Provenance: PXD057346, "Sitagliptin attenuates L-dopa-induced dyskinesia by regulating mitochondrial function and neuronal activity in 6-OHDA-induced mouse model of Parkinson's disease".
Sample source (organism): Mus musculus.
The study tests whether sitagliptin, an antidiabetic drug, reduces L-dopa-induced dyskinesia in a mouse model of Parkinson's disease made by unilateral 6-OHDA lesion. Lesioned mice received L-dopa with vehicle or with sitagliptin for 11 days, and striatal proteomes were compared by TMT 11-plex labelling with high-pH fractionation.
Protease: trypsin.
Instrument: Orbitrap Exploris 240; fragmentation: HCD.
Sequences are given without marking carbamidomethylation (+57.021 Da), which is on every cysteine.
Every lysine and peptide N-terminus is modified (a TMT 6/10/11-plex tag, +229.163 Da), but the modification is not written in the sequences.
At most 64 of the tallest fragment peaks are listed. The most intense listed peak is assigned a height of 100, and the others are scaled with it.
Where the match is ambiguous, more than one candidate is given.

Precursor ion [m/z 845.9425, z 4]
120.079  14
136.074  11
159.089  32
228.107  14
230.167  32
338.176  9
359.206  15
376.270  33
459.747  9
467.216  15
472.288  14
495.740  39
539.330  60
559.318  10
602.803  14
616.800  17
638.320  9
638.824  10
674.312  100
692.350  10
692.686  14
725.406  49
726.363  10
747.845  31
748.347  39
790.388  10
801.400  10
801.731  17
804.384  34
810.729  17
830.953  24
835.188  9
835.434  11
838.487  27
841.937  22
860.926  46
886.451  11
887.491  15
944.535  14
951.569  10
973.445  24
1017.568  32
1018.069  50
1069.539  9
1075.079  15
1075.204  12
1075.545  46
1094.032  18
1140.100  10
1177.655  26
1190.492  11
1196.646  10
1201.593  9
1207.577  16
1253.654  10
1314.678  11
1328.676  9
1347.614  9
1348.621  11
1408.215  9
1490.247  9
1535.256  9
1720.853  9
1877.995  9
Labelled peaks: y1 +K 376.270 | y2 +Y 539.330 | y3 +W 725.406 | y4 +L 838.487 | y5 +I 951.569 | y7 +PE 1177.655 | y11(2+) 830.953 | y12(2+) +L 887.491 | y14(2+) +FL 1017.568 | y15(2+) +D 1075.079 | y18(2+) +DIE 1253.654 | b1 +E 359.206 | b2 +I 472.288 | b3 +S 559.318 | b6(2+) +CRD 495.740 | b8(2+) +IE 616.800 | b9 +D 1347.614 | b9(2+) 674.312 | b10(2+) +F 747.845 | b11(2+) +L 804.384 | b12 +L 1720.853 | b12(2+) 860.926 | b15(3+) +PTR 692.350 | b18(3+) +EPE 810.729 | b20(2+) +IL 1328.676 | b6-NH3 973.445 | b16-NH3(2+) 1094.032 | imm(F) 120.079 | imm(Y) 136.074 | imm(W) 159.089 | tag ion 230.167 | b15(3+) isotope 692.686 | b10(2+) isotope 748.347 | y14(2+) isotope 1018.069 | b9 isotope 1348.621
Proposed peptide: EISCRDIEDFLLPTREPEILWYK
Certainty: firm, 99%
Modified residues: only the fixed ones; Monoisotopic mass: 3379.7892 Da; Share of listed intensity explained: 71%; Bonds covered: 17 of 22; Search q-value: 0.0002; Protein: Interleukin-1 receptor accessory protein-like 1 (Il1rapl1, P59823); Protein positions: 161-183; Neutral mass: 3379.741 Da